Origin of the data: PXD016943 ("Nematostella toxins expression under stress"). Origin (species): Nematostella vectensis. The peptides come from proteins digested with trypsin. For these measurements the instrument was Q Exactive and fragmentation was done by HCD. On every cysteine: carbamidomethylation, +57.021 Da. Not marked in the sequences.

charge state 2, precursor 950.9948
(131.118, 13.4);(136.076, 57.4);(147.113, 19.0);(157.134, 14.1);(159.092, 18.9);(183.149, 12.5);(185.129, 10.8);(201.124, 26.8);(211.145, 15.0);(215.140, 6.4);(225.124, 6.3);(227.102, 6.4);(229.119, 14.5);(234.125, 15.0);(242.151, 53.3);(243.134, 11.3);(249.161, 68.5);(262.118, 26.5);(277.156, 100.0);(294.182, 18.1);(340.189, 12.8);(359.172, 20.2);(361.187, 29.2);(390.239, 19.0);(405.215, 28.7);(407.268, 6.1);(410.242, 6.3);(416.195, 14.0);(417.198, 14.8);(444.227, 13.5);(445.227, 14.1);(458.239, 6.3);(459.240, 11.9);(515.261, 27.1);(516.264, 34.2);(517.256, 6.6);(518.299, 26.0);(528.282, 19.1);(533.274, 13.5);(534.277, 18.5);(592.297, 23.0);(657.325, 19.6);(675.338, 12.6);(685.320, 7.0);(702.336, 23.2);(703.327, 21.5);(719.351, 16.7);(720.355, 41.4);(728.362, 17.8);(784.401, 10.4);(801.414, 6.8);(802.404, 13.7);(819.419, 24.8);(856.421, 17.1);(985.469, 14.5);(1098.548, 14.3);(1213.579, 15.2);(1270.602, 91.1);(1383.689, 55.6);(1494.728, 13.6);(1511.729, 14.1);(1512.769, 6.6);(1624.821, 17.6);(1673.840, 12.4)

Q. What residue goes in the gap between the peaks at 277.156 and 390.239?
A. That is a gap of 113.083, so it matches leucine or isoleucine (L/I) (residue mass 113.084).

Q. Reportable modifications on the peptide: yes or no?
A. No, there is none to report.

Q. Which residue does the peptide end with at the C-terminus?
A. Lysine (K).

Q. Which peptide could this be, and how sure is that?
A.
* IYLQLGDLEQAESFFK (99%)

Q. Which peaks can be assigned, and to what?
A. 277.156 = b2, 1270.602 = y11, 249.161 = a2, 136.076 = immonium Y, 1383.689 = y12, 242.151 = LQ internal, 405.215 = YLQ internal, 201.124 = DL-CO internal, 518.299 = b4, 657.325 = y5, 528.282 = y4, 147.113 = y1, 390.239 = b3, 294.182 = y2, 728.362 = y6, 1624.821 = y14, 856.421 = y7, 1213.579 = y10, 229.119 = DL internal, 985.469 = y8, 1098.548 = y9, 1511.729 = y13, 1494.728 = y13-NH3, 243.134 = LE internal, 215.140 = LE-CO internal, 225.124 = LE-H2O internal

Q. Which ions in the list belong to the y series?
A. y1, y2, y4, y5, y6, y7, y8, y9, y10, y11, y12, y13 and y14.

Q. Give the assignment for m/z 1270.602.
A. That peak, m/z 1270.602, is y11: the last 11 residues (GDLEQAESFFK), charge 1+.

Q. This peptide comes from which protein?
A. Trafficking protein particle complex subunit 12 (NEMVEDRAFT_v1g122372, A7SL85), residues 239 to 254.